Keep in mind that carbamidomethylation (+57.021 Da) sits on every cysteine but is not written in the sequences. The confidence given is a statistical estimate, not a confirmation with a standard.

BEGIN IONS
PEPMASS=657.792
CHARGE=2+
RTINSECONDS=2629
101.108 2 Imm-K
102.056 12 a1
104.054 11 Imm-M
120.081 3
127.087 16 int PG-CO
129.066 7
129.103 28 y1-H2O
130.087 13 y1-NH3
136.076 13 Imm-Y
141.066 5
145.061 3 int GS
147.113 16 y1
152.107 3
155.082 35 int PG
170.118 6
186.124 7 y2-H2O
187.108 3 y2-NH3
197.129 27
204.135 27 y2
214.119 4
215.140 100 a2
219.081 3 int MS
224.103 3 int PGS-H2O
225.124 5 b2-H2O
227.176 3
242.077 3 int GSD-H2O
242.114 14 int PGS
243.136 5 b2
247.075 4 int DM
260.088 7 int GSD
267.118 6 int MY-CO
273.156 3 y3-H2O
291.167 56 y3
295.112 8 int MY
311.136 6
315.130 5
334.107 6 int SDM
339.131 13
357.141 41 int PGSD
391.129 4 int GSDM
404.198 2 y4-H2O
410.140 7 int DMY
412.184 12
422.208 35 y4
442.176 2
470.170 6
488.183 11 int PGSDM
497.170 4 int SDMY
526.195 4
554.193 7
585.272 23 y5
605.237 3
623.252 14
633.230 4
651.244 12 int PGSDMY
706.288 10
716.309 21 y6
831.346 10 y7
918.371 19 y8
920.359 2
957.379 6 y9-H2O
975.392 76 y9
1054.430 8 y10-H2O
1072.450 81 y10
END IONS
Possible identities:
1. ELPGSDMYMSGK	99%
PTMs: none | Chemical formula: C55H87N13O20S2 | Monoisotopic mass: 1313.5632 Da | Backbone bonds with an ion: 10 of 11 | Observed mass: 1313.569 Da

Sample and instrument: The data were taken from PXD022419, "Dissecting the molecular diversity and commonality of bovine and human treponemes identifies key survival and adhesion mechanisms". Recorded for this sample: material: cell pellet. For digestion, trypsin was used. The instrument used was Q Exactive.